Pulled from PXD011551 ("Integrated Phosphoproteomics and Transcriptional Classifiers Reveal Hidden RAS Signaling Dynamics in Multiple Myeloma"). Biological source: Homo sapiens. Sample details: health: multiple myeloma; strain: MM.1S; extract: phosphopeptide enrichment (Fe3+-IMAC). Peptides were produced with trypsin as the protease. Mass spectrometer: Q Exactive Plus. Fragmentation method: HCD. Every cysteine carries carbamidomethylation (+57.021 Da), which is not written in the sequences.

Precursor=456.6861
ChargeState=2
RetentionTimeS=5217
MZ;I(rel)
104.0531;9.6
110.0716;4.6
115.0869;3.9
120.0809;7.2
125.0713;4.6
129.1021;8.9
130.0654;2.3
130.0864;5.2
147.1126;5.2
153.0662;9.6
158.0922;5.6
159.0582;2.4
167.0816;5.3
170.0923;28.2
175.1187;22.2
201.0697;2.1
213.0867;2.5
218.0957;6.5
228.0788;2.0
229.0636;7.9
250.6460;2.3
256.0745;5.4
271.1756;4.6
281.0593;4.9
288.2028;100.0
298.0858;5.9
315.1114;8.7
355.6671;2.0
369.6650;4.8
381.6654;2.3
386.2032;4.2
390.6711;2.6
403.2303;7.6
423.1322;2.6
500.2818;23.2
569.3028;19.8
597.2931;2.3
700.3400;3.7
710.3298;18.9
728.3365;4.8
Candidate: NMS(+79.97)PDLR (almost certain)
PTMs: phosphorylation on S3; Molecular formula: C33H58N11O15PS; Calculated mass: 911.3572 Da; Explained intensity: 61%; Backbone bonds with an ion: 4 of 6; Residues the ladder does not order: N1-S3
Interpreted peaks: 104.0531 -> Imm-M, 158.0922 -> y(1)-NH3, 175.1187 -> y(1), 213.0867 -> PD internal, 218.0957 -> a(2), 228.0788 -> b(2)-H2O, 229.0636 -> b(2)-NH3, 250.6460 -> y(4)++, 271.1756 -> y(2)-NH3, 288.2028 -> y(2), 315.1114 -> b(3)-H3PO4, 386.2032 -> y(3)-NH3, 403.2303 -> y(3), 500.2818 -> y(4), 569.3028 -> y(5)-H3PO4, 700.3400 -> y(6)-H3PO4